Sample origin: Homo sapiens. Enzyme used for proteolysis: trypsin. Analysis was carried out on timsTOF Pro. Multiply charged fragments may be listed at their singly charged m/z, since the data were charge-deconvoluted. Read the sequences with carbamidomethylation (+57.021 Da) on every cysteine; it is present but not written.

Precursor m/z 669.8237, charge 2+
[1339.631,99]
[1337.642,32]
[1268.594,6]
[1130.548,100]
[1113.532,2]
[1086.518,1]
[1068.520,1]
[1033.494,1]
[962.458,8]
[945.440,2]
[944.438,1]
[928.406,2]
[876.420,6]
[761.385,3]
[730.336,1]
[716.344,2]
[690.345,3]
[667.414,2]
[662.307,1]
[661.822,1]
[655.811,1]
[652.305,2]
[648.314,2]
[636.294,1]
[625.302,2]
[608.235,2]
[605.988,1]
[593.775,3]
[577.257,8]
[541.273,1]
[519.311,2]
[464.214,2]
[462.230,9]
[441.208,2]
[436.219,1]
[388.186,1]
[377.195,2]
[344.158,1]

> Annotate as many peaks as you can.
462.230 is y_4; 577.257 is y_5; 690.345 is y_6; 761.385 is y_7; 962.458 is y_9; 1033.494 is y_10; 1130.548 is y_11; 377.195 is b_4; 388.186 is y_3-NH3; 944.438 is y_9-H2O; 625.302 is y_12-H2O^2+; 344.158 is int(ASNA); 441.208 is int(PASNA)

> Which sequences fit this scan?
1. AHPASNAIDGTER - 99%

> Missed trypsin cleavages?
The peptide contains none.

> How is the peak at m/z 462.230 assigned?
The signal at m/z 462.230 is annotated y_4: the last 4 residues (GTER), charge 1+.